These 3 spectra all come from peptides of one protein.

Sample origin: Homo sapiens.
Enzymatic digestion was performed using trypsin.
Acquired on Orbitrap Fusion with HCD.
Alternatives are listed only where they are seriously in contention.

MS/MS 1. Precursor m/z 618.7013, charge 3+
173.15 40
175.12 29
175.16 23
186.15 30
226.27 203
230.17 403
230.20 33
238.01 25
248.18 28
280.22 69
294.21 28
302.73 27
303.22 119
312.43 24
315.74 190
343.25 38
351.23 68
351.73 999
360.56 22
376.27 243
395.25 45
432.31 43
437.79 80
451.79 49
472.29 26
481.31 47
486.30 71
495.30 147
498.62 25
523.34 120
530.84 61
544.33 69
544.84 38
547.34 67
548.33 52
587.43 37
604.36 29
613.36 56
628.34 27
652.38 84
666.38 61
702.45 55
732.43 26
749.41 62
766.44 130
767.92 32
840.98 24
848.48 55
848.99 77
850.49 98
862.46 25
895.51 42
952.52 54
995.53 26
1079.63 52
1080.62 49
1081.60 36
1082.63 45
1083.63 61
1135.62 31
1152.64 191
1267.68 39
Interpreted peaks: 376.27 [y1 +K(+229.16)]; 523.34 [y2 +F]; 652.38 [y3 +E]; 766.44 [y4 +N]; 952.52 [y6 +SV]; 1152.64 [y8 +SL]; 1267.68 [y9 +D]; 587.43 [b1 +(+229.16)-K(+229.16)]; 294.21 [b1^2]; 702.45 [b2 +D]; 351.73 [b2^2]; 395.25 [b3^2 +S]; 451.79 [b4^2 +L]; 495.30 [b5^2 +S]; 544.84 [b6^2 +V]; 666.38 [b8^2 +NE]; 749.41 [y4-NH3]; 848.48 [y5-NH3]; 1135.62 [y8-NH3]; 486.30 [b5-H2O^2]; 230.17 [cleaved tag]
Proposed peptides: {"(+229.16)-K(+229.16)DSLSVNEFK(+229.16)": "99%"}

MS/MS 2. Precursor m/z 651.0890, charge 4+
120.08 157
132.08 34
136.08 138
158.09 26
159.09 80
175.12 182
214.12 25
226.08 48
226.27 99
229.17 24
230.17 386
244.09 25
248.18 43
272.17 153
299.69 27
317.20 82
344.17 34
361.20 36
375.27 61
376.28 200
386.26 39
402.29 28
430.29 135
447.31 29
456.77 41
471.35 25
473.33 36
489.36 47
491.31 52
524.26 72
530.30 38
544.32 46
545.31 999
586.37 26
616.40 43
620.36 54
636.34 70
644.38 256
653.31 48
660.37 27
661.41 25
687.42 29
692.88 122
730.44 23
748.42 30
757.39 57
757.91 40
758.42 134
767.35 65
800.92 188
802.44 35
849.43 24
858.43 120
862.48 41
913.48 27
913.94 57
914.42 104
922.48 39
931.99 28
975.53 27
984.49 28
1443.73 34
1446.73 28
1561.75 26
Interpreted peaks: 175.12 [y1 +R]; 361.20 [y2 +W]; 524.26 [y3 +Y]; 653.31 [y4 +E]; 767.35 [y5 +N]; 914.42 [y6 +F]; 636.34 [y7^2 +K(+229.16)]; 692.88 [y8^2 +L]; 800.92 [y10^2 +SE]; 858.43 [y11^2 +D]; 317.20 [b1 +(+229.16)-S]; 430.29 [b2 +L]; 545.31 [b3 +D]; 644.38 [b4 +V]; 758.42 [b5 +N]; 158.09 [y1-NH3]; 344.17 [y2-NH3]; 849.43 [y11-H2O^2]; 913.94 [y12-NH3^2]; 984.49 [b7-NH3]; 402.29 [a2]; 214.12 [internal VN]; 244.09 [internal QD]; 471.35 [internal LK(+229.16)]; 687.42 [internal SELK(+229.16)]; 748.42 [internal K(+229.16)FNE]; 120.08 [imm. F]; 136.08 [imm. Y]; 159.09 [imm. W]; 230.17 [cleaved tag]
Proposed peptides: {"(+229.16)-SLDVNQDSELK(+229.16)FNEYWR": "99%"}

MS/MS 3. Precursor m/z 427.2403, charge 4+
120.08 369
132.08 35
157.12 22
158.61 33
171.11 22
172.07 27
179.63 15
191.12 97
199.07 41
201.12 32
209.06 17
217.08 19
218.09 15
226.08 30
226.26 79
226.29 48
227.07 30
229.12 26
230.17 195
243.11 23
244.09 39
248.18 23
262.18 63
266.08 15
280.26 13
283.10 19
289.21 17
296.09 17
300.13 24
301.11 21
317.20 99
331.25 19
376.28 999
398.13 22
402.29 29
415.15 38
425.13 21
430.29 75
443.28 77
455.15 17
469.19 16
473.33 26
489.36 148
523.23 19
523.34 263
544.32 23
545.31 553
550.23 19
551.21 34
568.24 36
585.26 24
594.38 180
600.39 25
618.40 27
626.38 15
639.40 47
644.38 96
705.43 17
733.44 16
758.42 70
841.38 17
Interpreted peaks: 376.28 [y1 +K(+229.16)]; 489.36 [y2 +L]; 618.40 [y3 +E]; 705.43 [y4 +S]; 317.20 [b1 +(+229.16)-S]; 430.29 [b2 +L]; 545.31 [b3 +D]; 644.38 [b4 +V]; 758.42 [b5 +N]; 600.39 [y3-H2O]; 289.21 [a1]; 402.29 [a2]; 199.07 [internal SE-H2O]; 201.12 [internal LD-CO]; 217.08 [internal SE]; 229.12 [internal LD]; 243.11 [internal NQ]; 244.09 [internal QD]; 230.17 [cleaved tag]
Proposed peptides: {"(+229.16)-SLDVNQDSELK(+229.16)": "99%"}

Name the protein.
Protein S100-A13 (S100A13, Q99584).

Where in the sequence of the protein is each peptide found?
KDSLSVNEFK (30-39), SLDVNQDSELK (62-72), SLDVNQDSELKFNEYWR (62-78).

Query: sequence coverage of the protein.
The peptides include 27 of the 98 residues of the protein (28%).